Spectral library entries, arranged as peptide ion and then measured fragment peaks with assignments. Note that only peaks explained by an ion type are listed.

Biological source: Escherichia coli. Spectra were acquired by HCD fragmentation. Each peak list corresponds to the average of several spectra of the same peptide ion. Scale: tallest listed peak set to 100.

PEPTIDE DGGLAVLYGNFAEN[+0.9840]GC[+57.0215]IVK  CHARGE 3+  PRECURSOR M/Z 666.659
(147.113 38) y(1)
(173.056 33) b(2)
(228.134 81) int. GGL
(230.077 100) b(3)
(242.150 27) int. GLA
(246.181 35) y(2)
(299.173 27) int. GGLA
(315.167 33) a(4)
(335.135 20) int. YGN
(341.219 31) int. GLAV
(343.161 44) b(4)
(373.191 15) int. C[+57.0215]IV
(386.204 17) a(5)
(396.188 14) b(5)-18
(414.199 59) b(5)
(513.267 31) b(6)
(576.319 39) y(5)
(626.352 14) b(7)
(691.346 75) y(6)
(802.380 33) y(7)-18
(820.388 87) y(7)
(891.425 72) y(8)
(1038.495 19) y(9)
(1209.557 24) y(11)
Posterior probability: 99%

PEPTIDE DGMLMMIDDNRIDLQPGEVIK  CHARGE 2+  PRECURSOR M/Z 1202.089
(260.197 24) y(2)
(284.124 35) int. PGE
(304.096 36) b(3)
(359.265 17) y(3)
(383.192 39) int. PGEV
(417.180 25) b(4)
(488.307 4) y(4)
(496.276 15) int. PGEVI
(548.221 20) b(5)
(624.370 5) y(6)-18
(642.382 100) y(6)
(679.260 16) b(6)
(691.394 8) y(12)^2
(748.906 7) y(13)^2
(753.416 9) y(7)-17
(770.442 5) y(7)
(792.344 6) b(7)
(883.525 21) y(8)
(928.484 6) y(16)^2
(994.003 5) y(17)^2
(998.554 6) y(9)
(1050.546 5) y(18)^2
(1111.637 3) y(10)
(1144.576 20) y(20)^2
(1193.094 7) prec-18^2
(1193.583 19) prec-17^2
(1292.541 6) b(11)
(1381.782 18) y(12)
(1405.626 9) b(12)
(1496.805 11) y(13)
(1497.785 9) y(13)+i
(1520.653 31) b(13)
(1594.812 3) y(14)-17
(1611.834 15) y(14)
(1633.741 18) b(14)
(1724.919 11) y(15)
(1733.804 11) a(15)
(1744.778 6) b(15)-17
(1761.798 86) b(15)
(1855.960 11) y(16)
(1987.009 7) y(17)
(2044.928 13) b(18)
(2143.991 9) b(19)
(2257.068 3) b(20)
Posterior probability: 99%

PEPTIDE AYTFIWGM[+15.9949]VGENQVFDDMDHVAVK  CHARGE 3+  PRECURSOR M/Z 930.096
(101.071 15) immonium Q
(104.053 19) immonium M
(110.072 23) immonium H
(120.081 69) immonium F
(129.102 31) y(1)-18
(130.086 19) y(1)-17
(136.076 80) immonium Y
(147.113 38) y(1)
(159.092 24) immonium W
(187.071 15) int. GE
(207.113 85) a(2)
(221.128 38) int. TF-28
(228.134 14) int. QV
(231.114 14) int. TF-18
(235.107 70) b(2)
(243.109 21) int. NQ
(246.181 14) y(2)
(249.123 44) int. TF
(301.115 14) int. GEN
(317.218 40) y(3)
(318.145 100) b(3)-18
(336.155 68) b(3)
(362.207 15) int. TFI
(391.143 40) int. WGM[+15.9949]
(416.287 16) y(4)
(455.225 14) a(4)
(465.213 48) b(4)-18
(483.221 21) b(4)
(553.346 38) y(5)
(799.414 19) y(7)
(914.441 28) y(8)
(1029.468 35) y(9)
(1176.534 74) y(10)
(1275.603 30) y(11)
(1703.763 17) y(15)
Posterior probability: 95%

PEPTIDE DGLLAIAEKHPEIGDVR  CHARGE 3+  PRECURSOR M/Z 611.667
(110.071 13) immonium H
(173.056 7) b(2)
(175.119 21) y(1)
(227.102 5) int. PE
(256.166 5) int. AIA
(258.145 20) a(3)
(274.187 100) y(2)
(286.139 57) b(3)
(329.184 6) int. AEK
(393.211 9) y(7)^2
(399.225 10) b(4)
(442.268 8) a(5)
(446.235 4) y(4)
(461.740 8) y(8)^2
(470.259 9) b(5)
(512.234 6) int. PEIGD
(516.623 5) y(14)^3
(525.788 5) y(9)^2
(559.319 9) y(5)
(625.828 20) y(11)^2
(682.370 22) y(12)^2
(688.364 6) y(6)
(717.888 38) y(13)^2
(774.432 20) y(14)^2
(780.407 5) b(15)^2
(785.414 60) y(7)
(922.473 26) y(8)
(1030.566 6) b(10)-18
(1050.569 4) y(9)
(1274.671 5) b(12)
Posterior probability: 99%

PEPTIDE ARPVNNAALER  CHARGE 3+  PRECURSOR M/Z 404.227
(84.045 13) immonium E-18
(86.097 68) immonium L/I
(87.056 49) immonium N
(102.055 9) immonium E
(112.087 6) immonium R-17
(115.087 15) int. AA-28
(143.081 9) int. AA
(157.133 12) int. AL-28
(158.092 12) y(1)-17
(169.134 11) int. PV-28
(175.119 80) y(1)
(185.129 7) int. AL
(197.128 7) int. PV
(211.119 31) b(2)-17
(228.146 18) b(2)
(287.134 9) y(2)-17
(304.161 33) y(2)
(318.167 8) b(6)-17^2
(396.272 7) a(4)
(417.246 74) y(3)
(424.267 19) b(4)
(488.283 100) y(4)
(538.310 46) b(5)
(559.320 14) y(5)
(624.357 9) a(6)
(635.327 8) b(6)-17
(652.352 47) b(6)
(673.363 5) y(6)
Posterior probability: 99%